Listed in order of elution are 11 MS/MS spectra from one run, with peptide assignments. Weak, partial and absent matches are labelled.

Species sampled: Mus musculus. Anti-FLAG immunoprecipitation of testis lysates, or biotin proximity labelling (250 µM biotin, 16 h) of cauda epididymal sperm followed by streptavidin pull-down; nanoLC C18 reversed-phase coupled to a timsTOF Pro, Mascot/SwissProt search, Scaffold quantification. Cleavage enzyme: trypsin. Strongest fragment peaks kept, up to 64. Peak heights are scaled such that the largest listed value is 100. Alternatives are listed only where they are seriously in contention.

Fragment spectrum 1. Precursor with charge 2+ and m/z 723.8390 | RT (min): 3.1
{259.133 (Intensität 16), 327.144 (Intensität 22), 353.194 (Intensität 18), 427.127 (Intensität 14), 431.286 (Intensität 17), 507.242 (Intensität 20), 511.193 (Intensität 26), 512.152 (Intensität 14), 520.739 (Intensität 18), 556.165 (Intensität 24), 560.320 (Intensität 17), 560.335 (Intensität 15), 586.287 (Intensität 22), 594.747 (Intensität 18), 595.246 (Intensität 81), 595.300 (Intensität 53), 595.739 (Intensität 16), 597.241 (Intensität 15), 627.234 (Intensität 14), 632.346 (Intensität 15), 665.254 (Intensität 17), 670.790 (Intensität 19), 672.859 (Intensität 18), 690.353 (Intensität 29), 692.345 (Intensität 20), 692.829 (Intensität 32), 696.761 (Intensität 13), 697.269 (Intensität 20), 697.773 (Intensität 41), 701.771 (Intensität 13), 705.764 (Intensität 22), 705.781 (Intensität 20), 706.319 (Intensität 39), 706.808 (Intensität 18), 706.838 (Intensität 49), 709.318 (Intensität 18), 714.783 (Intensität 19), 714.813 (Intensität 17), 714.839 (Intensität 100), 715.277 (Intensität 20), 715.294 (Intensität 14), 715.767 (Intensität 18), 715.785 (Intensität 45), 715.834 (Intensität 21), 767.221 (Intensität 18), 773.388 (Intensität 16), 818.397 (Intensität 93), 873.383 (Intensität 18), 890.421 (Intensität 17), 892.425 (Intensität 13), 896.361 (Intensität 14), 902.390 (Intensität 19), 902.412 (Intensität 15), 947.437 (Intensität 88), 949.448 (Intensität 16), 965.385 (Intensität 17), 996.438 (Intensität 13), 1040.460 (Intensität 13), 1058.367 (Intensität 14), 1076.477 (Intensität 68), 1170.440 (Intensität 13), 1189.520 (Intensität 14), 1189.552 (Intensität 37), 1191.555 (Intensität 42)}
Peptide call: EQLEEEEE(+57.02)AKR [0.30]; alternatively EQLEEEEEAK(+57.02)R [0.15]
These differ only in where the modification sits.
Peak assignments (best match): y4 560.320, y6 818.397, y7 947.437, y8 1076.477, y9 1189.552, y9(2+) 595.300, y9-18(2+) 586.287, p-18(2+) 714.839

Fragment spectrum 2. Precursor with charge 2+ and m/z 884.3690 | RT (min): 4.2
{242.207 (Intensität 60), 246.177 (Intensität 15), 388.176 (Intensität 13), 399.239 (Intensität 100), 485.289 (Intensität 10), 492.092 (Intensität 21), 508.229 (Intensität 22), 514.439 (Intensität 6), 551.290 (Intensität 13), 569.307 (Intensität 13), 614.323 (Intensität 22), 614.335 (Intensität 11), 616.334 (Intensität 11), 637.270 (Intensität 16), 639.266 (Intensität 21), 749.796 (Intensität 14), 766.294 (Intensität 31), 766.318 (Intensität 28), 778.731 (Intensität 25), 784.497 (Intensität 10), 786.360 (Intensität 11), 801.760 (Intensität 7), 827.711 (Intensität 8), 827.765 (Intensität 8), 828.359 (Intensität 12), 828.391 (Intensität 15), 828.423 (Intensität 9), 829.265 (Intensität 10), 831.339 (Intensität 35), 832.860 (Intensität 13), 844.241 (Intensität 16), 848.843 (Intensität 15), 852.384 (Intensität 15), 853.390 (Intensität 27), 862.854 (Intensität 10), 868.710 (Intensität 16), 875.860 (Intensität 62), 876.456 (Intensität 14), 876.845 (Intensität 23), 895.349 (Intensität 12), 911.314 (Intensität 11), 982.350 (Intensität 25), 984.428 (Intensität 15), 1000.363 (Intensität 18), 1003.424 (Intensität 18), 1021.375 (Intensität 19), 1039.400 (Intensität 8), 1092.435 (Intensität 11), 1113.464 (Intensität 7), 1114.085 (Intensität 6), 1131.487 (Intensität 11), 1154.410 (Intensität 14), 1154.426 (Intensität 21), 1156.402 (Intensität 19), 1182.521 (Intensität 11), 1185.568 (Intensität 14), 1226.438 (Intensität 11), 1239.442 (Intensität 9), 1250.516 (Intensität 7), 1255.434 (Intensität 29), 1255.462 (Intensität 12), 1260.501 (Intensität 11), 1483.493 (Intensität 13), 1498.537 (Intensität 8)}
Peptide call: (+57.02)-VIENTDGSEEEM(+15.99)DAR [0.70]
Peak assignments: y5 637.270, y6 766.294, y7 895.349, y9 1039.400, y10 1154.426, y11 1255.462, y13 1498.537, y13(2+) 749.796, b5 614.323, b7 786.360, b10 1131.487, b11 1260.501, y9-18 1021.375, b9-18 984.428, b10-18 1113.464, p-17(2+) 875.860

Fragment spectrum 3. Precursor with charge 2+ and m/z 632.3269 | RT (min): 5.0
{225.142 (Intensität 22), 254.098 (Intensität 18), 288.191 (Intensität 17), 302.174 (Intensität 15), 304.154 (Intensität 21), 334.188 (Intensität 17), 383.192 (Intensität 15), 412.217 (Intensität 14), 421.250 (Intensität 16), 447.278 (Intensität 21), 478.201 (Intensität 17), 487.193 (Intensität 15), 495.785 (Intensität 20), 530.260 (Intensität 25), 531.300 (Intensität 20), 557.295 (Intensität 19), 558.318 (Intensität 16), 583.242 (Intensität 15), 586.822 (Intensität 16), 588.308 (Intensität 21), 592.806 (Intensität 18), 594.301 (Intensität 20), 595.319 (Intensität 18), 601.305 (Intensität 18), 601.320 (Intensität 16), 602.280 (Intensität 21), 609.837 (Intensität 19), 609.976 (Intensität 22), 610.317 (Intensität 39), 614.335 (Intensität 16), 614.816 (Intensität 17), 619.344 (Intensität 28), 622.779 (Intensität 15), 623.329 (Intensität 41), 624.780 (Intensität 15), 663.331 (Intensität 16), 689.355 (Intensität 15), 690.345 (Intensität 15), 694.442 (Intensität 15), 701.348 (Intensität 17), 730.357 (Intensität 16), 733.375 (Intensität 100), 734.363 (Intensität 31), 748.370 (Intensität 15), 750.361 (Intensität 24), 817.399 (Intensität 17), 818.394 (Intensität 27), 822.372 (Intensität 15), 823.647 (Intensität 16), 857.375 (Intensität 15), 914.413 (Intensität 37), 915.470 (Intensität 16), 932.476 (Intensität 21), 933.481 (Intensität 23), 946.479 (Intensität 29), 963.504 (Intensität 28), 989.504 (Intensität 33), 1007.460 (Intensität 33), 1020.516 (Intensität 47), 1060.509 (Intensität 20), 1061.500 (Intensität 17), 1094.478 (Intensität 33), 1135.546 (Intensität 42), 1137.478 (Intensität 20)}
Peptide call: KDSSITGELE(+57.02)K [0.60]; alternatively KDSSITGELEK(+57.02) [0.10]; alternatively KDSSITGE(+57.02)LEK [0.05]
These differ only in where the modification sits.
Peak assignments (best match): y6 733.375, y8 933.481, y9 1020.516, y10 1135.546, b7 689.355, b8 818.394, y4-18 557.295, y8-18 915.470, p-18(2+) 623.329, SIT internal 302.174

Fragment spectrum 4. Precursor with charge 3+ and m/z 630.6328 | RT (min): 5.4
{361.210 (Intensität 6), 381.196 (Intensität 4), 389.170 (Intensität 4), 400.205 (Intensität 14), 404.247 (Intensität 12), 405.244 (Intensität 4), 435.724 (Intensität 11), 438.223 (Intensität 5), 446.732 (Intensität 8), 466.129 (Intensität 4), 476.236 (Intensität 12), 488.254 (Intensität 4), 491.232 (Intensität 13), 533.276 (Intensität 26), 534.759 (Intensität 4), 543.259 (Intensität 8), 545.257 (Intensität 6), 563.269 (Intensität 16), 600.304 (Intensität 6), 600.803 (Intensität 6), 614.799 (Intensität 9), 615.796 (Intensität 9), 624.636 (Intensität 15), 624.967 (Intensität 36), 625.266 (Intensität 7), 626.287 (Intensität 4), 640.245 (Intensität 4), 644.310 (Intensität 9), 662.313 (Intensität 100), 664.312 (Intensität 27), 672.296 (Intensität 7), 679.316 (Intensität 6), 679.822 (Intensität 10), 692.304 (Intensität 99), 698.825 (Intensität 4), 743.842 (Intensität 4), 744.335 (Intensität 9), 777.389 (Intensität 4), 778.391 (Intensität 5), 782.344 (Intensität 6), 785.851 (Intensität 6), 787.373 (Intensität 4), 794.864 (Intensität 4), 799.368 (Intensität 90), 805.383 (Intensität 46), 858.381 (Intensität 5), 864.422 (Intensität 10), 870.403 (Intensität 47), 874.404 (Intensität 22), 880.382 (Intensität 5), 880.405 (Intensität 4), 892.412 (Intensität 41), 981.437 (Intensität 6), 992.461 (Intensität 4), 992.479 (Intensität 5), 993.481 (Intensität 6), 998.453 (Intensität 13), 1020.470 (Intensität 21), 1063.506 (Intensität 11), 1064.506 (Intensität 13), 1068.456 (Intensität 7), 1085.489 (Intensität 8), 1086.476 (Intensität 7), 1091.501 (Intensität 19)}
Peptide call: (+57.02)-RFDSELSQAHEETQR [0.50]; alternatively RFD(+57.02)SELSQAHEETQR [0.20]; alternatively RFDSE(+57.02)LSQAHEETQR [0.05]
These differ only in where the modification sits.
Peak assignments (best match): y4 533.276, y5 662.313, y6 799.368, y7 870.403, y8 998.453, y9 1085.489, y9(2+) 543.259, y11(2+) 664.312, b5 692.304, b6 805.383, b7 892.412, b8 1020.470, b9 1091.501, b10(2+) 614.799, b11(2+) 679.316, b12(2+) 743.842, b14(2+) 858.381, y5-18 644.310, y6-17 782.344, y8-17 981.437, y8-17(2+) 491.232, y9-17 1068.456, y12-18(2+) 698.825, b4-18 545.257, b6-18 787.373, b7-18 874.404, b13-17(2+) 785.851, a6 777.389, a7 864.422, a8 992.479, p-18(3+) 624.636, a8 M+1 993.481

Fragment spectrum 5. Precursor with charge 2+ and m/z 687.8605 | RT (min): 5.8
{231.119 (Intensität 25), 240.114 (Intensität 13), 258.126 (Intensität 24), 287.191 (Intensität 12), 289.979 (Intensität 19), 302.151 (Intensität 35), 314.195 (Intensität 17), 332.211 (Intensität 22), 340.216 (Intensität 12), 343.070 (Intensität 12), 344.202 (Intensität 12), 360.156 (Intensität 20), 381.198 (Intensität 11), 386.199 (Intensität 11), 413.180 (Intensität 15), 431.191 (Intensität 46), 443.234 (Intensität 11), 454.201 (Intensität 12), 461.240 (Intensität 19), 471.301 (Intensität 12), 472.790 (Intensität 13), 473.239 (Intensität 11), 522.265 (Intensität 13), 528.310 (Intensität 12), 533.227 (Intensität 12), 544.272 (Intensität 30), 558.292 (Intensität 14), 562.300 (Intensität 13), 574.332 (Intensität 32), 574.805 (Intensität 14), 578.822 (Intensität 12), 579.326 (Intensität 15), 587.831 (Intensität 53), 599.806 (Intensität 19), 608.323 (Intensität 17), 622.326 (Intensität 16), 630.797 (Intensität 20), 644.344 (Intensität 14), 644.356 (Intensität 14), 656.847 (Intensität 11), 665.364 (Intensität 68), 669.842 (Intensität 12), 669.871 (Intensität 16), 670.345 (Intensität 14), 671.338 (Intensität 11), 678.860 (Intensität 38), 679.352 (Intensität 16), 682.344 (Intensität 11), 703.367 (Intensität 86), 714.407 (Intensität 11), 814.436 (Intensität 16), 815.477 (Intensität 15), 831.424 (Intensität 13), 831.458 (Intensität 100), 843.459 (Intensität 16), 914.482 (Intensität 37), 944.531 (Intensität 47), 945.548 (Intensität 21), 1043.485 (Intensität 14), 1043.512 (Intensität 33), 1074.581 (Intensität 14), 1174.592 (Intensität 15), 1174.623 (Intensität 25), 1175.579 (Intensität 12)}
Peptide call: no peptide assigned

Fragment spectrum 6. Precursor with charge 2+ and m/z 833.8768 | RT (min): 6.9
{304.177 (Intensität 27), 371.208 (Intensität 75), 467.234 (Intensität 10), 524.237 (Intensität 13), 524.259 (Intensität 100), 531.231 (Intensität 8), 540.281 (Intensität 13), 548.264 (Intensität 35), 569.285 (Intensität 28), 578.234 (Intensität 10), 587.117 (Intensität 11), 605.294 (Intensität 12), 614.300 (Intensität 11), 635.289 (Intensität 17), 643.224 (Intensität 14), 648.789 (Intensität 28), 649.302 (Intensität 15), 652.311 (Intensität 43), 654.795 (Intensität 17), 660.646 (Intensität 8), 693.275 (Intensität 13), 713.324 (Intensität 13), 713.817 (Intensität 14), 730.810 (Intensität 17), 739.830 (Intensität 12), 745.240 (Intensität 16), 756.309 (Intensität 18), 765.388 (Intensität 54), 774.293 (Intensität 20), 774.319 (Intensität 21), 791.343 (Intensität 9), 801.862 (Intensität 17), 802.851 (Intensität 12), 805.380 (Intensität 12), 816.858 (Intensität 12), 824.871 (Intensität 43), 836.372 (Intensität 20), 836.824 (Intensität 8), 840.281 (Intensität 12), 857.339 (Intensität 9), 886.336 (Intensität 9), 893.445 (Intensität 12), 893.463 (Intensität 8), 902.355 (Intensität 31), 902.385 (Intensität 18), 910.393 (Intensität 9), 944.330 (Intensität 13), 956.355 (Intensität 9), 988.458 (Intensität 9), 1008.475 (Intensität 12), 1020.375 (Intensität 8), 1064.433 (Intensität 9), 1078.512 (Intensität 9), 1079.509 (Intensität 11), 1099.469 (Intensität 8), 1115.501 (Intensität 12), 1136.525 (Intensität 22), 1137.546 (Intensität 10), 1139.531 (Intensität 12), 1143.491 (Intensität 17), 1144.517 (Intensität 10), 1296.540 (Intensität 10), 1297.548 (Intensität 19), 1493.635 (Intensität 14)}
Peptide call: (+57.02)-LAEC(+57.02)QDQLQGYER [0.65]
Peak assignments: y3 467.234, y4 524.237, y5 652.311, y6 765.388, y7 893.445, y8 1008.475, y9 1136.525, y10 1296.540, y10(2+) 648.789, b4 531.231, b6 774.319, b7 902.355, b9 1143.491, y5-17 635.289, y12-18(2+) 739.830, b6-18 756.309, p-18(2+) 824.871

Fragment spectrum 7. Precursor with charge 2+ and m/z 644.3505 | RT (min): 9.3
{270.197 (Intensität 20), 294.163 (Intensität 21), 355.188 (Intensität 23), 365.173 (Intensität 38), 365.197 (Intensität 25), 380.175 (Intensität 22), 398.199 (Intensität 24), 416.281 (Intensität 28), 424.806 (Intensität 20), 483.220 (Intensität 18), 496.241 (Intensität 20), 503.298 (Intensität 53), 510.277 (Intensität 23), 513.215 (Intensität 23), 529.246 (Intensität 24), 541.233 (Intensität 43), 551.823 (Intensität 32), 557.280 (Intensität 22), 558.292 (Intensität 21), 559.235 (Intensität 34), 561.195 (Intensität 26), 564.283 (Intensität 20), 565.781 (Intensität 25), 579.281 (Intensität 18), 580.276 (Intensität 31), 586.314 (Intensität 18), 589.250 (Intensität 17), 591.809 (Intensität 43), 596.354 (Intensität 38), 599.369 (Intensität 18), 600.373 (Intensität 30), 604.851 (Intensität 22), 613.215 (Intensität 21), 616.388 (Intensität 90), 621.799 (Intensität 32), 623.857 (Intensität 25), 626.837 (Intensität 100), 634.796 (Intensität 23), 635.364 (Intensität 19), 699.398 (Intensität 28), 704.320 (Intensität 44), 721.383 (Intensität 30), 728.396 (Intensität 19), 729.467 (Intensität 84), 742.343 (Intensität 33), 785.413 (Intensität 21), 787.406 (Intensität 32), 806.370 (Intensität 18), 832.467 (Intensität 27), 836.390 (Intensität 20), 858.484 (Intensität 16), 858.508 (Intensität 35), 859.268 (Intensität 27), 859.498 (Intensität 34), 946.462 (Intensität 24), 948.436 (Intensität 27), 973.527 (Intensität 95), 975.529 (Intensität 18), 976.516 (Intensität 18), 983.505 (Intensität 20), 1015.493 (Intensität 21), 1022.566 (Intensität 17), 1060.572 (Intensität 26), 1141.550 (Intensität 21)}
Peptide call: GEKDELLSQIR [0.99]
Peak assignments: y4 503.298, y5 616.388, y6 729.467, y7 858.508, y8 973.527, b5 559.235, b7 785.413, y2-18 270.197, b5-18 541.233

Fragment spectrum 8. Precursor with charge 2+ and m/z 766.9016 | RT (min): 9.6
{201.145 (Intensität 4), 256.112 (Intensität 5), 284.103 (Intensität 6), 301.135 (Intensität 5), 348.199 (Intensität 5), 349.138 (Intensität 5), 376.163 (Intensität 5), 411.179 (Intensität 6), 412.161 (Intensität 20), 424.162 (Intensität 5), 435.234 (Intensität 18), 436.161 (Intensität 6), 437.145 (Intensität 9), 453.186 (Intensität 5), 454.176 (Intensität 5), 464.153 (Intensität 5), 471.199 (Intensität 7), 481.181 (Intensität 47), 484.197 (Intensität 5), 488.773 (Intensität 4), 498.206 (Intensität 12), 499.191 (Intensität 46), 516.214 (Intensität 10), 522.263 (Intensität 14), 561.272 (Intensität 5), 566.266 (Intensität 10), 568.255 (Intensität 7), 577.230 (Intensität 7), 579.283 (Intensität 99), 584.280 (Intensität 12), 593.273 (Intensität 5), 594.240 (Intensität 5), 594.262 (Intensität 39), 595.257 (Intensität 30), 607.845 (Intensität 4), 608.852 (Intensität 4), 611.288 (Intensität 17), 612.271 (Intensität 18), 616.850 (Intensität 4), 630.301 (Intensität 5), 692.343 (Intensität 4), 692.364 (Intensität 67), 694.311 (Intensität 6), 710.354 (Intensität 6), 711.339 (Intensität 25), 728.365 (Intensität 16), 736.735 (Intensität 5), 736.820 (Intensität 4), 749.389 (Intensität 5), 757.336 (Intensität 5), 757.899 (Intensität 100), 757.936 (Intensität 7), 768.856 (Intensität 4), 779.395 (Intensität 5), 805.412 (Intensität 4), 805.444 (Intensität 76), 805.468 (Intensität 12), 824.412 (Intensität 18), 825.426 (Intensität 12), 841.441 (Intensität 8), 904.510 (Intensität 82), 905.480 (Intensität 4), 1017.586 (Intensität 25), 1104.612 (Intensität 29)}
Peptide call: (+57.02)-QDQSIVLLGSSGSGK [0.65]; alternatively QD(+57.02)QSIVLLGSSGSGK [0.05]
These differ only in where the modification sits.
Peak assignments (best match): y6 522.263, y7 579.283, y8 692.364, y9 805.444, y10 904.510, y11 1017.586, y12 1104.612, y13(2+) 616.850, b4 516.214, b6 728.365, b7 841.441, y7-18 561.272, y13-18(2+) 607.845, b4-18 498.206, b5-18 611.288, b5-17 612.271, b6-18 710.354, b6-17 711.339, b7-17 824.412, p-18(2+) 757.899

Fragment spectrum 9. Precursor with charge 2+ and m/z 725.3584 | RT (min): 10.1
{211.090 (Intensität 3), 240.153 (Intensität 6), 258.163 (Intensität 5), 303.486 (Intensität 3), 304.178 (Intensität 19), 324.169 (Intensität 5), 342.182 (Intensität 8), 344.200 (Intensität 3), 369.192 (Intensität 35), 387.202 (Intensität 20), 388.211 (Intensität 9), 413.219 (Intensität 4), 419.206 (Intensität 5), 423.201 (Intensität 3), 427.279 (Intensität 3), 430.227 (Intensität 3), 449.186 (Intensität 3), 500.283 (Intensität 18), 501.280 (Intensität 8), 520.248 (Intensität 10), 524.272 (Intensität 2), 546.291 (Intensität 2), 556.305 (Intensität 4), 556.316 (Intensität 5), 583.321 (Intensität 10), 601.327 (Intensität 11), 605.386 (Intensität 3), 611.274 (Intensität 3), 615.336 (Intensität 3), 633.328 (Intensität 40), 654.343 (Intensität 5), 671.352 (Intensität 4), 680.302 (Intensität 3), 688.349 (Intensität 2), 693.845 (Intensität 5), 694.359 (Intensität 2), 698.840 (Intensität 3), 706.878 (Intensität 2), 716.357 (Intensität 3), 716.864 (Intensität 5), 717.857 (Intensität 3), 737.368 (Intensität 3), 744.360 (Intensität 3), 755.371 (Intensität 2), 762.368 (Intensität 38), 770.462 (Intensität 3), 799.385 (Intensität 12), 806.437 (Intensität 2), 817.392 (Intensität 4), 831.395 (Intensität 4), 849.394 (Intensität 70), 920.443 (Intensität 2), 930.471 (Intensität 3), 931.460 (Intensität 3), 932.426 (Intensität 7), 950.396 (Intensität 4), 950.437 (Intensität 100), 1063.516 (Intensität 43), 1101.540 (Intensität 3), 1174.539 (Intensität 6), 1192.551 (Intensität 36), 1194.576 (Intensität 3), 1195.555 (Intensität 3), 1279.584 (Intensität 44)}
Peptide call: (+57.02)-ISELTSELTDER [0.85]
Peak assignments: y5 633.328, y6 762.368, y7 849.394, y8 950.437, y9 1063.516, y10 1192.551, y11 1279.584, b5 601.327, b6 688.349, b7 817.392, b8 930.471, y6-18 744.360, y7-18 831.395, y8-18 932.426, y10-18 1174.539, b7-18 799.385, p-18(2+) 716.357, p-18(2+) M+1 716.864

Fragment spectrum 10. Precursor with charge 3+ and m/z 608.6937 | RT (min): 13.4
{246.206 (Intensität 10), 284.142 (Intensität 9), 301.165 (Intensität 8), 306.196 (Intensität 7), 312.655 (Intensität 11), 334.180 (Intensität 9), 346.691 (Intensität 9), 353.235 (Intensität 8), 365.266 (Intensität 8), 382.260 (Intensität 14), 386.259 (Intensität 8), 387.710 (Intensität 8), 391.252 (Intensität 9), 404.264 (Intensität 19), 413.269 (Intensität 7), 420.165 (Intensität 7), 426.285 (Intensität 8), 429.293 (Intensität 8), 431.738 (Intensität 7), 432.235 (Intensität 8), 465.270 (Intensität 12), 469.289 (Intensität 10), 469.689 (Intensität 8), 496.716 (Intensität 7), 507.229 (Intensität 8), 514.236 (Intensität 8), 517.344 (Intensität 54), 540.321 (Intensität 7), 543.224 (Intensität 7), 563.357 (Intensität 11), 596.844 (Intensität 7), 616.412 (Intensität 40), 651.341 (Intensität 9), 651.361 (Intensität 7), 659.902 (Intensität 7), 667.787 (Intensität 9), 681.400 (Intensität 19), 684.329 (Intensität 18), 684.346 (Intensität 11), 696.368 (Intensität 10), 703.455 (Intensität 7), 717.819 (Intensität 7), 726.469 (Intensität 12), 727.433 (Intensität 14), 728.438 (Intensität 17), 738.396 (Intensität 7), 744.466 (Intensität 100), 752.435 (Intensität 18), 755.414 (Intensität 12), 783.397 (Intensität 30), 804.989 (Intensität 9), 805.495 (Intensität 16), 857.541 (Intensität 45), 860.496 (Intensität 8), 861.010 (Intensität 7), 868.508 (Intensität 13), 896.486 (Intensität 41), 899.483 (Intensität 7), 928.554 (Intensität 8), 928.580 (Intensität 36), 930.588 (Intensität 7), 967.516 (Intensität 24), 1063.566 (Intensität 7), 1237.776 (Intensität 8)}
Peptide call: (+57.02)-SQADKPVLAIQVLGTVK [0.55]; alternatively SQAD(+57.02)KPVLAIQVLGTVK [0.10]; alternatively SQADK(+57.02)PVLAIQVLGTVK [0.05]
These differ only in where the modification sits.
Peak assignments (best match): y5 517.344, y6 616.412, y7 744.466, y8 857.541, y9 928.580, y12 1237.776, b6 684.329, b7 783.397, b8 896.486, b9 967.516, y7-17 727.433, b10-17 1063.566

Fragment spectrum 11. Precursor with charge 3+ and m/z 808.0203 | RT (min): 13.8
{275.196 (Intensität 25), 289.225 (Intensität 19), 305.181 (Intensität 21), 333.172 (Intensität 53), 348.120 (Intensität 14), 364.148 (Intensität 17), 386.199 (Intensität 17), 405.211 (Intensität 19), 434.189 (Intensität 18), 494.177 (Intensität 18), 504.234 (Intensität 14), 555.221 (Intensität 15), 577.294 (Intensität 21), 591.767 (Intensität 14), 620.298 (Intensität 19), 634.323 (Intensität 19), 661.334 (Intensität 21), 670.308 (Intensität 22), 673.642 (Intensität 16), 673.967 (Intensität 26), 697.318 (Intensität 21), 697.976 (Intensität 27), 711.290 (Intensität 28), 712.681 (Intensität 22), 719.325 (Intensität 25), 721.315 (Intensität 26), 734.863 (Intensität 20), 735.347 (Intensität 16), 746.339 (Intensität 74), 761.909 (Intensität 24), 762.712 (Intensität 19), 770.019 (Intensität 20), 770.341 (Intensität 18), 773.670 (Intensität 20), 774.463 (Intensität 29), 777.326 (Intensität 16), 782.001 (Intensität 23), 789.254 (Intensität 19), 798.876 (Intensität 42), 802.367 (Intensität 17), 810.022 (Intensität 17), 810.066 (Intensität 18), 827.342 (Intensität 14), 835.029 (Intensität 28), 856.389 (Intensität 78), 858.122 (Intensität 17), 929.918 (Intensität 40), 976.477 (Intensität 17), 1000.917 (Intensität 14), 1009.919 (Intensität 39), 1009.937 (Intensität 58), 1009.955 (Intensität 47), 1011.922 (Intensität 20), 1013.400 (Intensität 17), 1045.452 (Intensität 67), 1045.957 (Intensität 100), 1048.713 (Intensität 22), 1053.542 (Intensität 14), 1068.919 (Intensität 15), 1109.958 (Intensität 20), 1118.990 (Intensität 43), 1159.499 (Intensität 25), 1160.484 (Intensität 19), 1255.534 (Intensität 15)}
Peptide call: NAFAC(+57.02)FDEEASGFIH(+57.02)EDHLR [0.10]; alternatively NAFAC(+57.02)FDEEASGFIHEDH(+57.02)LR [0.10]; alternatively NAFAC(+57.02)FDEEASGFIHED(+57.02)HLR [0.05]; alternatively NAFAC(+57.02)FDEEASGFIHE(+57.02)DHLR [0.05]
These differ only in where the modification sits.
Peak assignments (best match): y10(2+) 634.323, y13(2+) 798.876, y14(2+) 856.389, y15(2+) 929.918, y16(2+) 1009.937, y17(2+) 1045.452, y18(2+) 1118.990, b6 711.290, y16-18(2+) 1000.917, SGFI internal 405.211, y17(2+) M+1 1045.957